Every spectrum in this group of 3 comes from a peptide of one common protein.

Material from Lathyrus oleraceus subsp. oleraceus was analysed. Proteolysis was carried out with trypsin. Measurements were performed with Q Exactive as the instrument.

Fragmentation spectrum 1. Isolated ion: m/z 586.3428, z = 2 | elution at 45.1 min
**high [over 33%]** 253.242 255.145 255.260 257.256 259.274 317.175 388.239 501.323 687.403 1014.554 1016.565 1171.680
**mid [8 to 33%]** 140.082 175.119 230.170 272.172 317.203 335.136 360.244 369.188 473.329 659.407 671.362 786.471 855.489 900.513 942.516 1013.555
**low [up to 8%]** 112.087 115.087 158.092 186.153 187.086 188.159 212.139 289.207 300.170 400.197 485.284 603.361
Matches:
#1 [+229.1629]-SALWVNPR | secure
Peak identities:
* 175.119 = y1
* 272.172 = y2
* 485.284 = y4
* 671.362 = y5
* 855.489 = y7
* 317.203 = b1
* 388.239 = b2
* 501.323 = b3
* 687.403 = b4
* 786.471 = b5
* 900.513 = b6
* 158.092 = y1-17
* 255.145 = y2-17
* 369.188 = y3-17
* 289.207 = a1
* 360.244 = a2
* 473.329 = a3
* 659.407 = a4
* 1171.680 = prec
* 300.170 = int. LW
* 400.197 = int. WVN
* 112.087 = immonium R-17
* 230.170 = whole tag

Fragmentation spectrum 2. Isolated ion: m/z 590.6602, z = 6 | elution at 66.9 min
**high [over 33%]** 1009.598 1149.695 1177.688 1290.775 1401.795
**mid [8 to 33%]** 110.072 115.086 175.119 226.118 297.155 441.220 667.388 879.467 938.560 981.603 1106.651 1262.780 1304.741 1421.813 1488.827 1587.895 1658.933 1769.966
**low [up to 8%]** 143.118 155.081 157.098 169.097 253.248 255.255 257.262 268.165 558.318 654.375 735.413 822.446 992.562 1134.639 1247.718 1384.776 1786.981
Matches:
#1 [+229.1629]-GDRLPLGAPALMM[+15.9949]SPQAVSPGLVRPDLLHER | probable
#2 [+229.1629]-GDRLPLGAPALM[+15.9949]MSPQAVSPGLVRPDLLHER | outside chance
Peak identities, assuming the first:
* 175.119 = y1
* 441.220 = y3
* 667.388 = y5
* 879.467 = y7
* 1134.639 = y9
* 1247.718 = y10
* 1304.741 = y11
* 1401.795 = y12
* 1488.827 = y13
* 1587.895 = y14
* 1658.933 = y15
* 1786.981 = y16
* 558.318 = b3
* 938.560 = b7
* 1009.598 = b8
* 1106.651 = b9
* 1177.688 = b10
* 1290.775 = b11
* 1421.813 = b12
* 1384.776 = y12-17
* 1769.966 = y16-17
* 654.375 = b4-17
* 981.603 = a8
* 1149.695 = a10
* 1262.780 = a11
* 155.081 = int. PG
* 169.097 = int. AP
* 226.118 = int. PQ
* 268.165 = int. PLG
* 297.155 = int. PQA
* 110.072 = immonium H

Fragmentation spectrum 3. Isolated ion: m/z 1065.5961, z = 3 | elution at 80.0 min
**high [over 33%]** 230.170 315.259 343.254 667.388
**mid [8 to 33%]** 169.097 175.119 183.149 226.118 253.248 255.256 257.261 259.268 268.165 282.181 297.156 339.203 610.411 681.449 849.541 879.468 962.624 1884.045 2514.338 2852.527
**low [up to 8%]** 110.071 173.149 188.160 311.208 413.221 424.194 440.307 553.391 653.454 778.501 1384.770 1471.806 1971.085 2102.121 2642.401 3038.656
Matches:
#1 [+229.1629]-LPLGAPALMMSPQAVSPGLVRPDLLHER | secure
Peak identities:
* 175.119 = y1
* 667.388 = y5
* 879.468 = y7
* 1884.045 = y17
* 1971.085 = y18
* 2102.121 = y19
* 2514.338 = y23
* 2642.401 = y25
* 2852.527 = y27
* 343.254 = b1
* 440.307 = b2
* 553.391 = b3
* 610.411 = b4
* 681.449 = b5
* 778.501 = b6
* 849.541 = b7
* 962.624 = b8
* 424.194 = y3-17
* 1384.770 = y12-17
* 1471.806 = y13-17
* 315.259 = a1
* 653.454 = a5
* 169.097 = int. AP
* 226.118 = int. PQ
* 268.165 = int. PLG
* 282.181 = int. PAL
* 297.156 = int. PQA
* 339.203 = int. PLGA
* 413.221 = int. PALM
* 110.071 = immonium H
* 230.170 = whole tag

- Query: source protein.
  Oil body-associated protein 2A (KIW84_015179, A0A9D5BQ22, Pisum sativum).

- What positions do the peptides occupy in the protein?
  SALWVNPR (126-133), GDRLPLGAPALMMSPQAVSPGLVRPDLLHER (162-192), LPLGAPALMMSPQAVSPGLVRPDLLHER (165-192).

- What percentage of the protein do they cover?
  Of the 246 residues in the protein, the peptides cover 39, or 16%.